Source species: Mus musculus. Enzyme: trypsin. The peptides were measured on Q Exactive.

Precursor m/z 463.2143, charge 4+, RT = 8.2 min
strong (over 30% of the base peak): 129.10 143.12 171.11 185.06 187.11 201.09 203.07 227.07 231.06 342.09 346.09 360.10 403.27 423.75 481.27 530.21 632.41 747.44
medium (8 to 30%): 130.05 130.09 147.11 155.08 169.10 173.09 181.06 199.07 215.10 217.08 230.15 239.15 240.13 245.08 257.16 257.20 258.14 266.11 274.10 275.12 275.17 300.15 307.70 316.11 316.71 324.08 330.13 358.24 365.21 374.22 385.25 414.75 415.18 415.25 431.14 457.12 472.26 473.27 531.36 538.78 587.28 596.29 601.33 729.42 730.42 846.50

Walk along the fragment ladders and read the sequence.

The neutral mass calculated from the precursor m/z 463.2143 and charge 4+ is 1848.828 Da.

The y series goes from the C-terminus, and its starting value is water plus a proton (19.018):
y1 147.11: +128.09 = K
y2 275.17: +128.06 = Q
y3 403.27: +128.10 = K
y4 531.36: +128.09 = K
y5 632.41: +101.05 = T
y6 747.44: +115.03 = D
y7 846.50: +99.06 = V
Difference between MH+ and the last y ion: 1003.34 = an open gap

b ladder, read from the N-terminal end, beginning with a proton (1.007):
b2 171.11: +170.10 = a mass that would fit A + V, or G + L/I
b3 300.15: +129.04 = E
b4 415.18: +115.03 = D
b5 530.21: +115.03 = D

Joining the ladders at b 530.21 and y 846.50: 474.13 = an open gap

From these steps alone: {170.10}EDD{474.13}VDTKKQK.

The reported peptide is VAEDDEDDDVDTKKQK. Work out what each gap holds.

- VA: calculated 170.106, observed 170.10
- EDDD: calculated 474.123, observed 474.13
The peptide's calculated mass is 1848.822 Da.

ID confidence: 99%
Peak assignments: [(147.11, "y1 +K"), (275.17, "y2 +Q"), (403.27, "y3 +K"), (531.36, "y4 +K"), (632.41, "y5 +T"), (316.71, "y5 2+"), (747.44, "y6 +D"), (374.22, "y6 2+"), (846.50, "y7 +V"), (423.75, "y7 2+"), (481.27, "y8 2+ +D"), (538.78, "y9 2+ +D"), (596.29, "y10 2+ +D"), (171.11, "b2 +VA"), (300.15, "b3 +E"), (415.18, "b4 +D"), (530.21, "b5 +D"), (129.10, "y1-H2O"), (130.09, "y1-NH3"), (257.16, "y2-H2O"), (258.14, "y2-NH3"), (385.25, "y3-H2O"), (307.70, "y5-H2O 2+"), (729.42, "y6-H2O"), (365.21, "y6-H2O 2+"), (414.75, "y7-H2O 2+"), (415.25, "y7-NH3 2+"), (472.26, "y8-H2O 2+"), (587.28, "y10-H2O 2+"), (143.12, "a2"), (173.09, "int(AE-CO)"), (187.11, "int(DV-CO)"), (199.07, "int(DT-H2O)"), (201.09, "int(AE)"), (203.07, "int(DD-CO)"), (215.10, "int(DV)"), (217.08, "int(DT)"), (227.07, "int(ED-H2O)"), (230.15, "int(TK)"), (231.06, "int(DD)"), (245.08, "int(ED)"), (257.20, "int(KK)"), (316.11, "int(AED)"), (330.13, "int(DDV)"), (342.09, "int(EDD-H2O)"), (346.09, "int(DDD)"), (358.24, "int(TKK)"), (360.10, "int(EDD)"), (431.14, "int(AEDD)"), (473.27, "int(DTKK)")]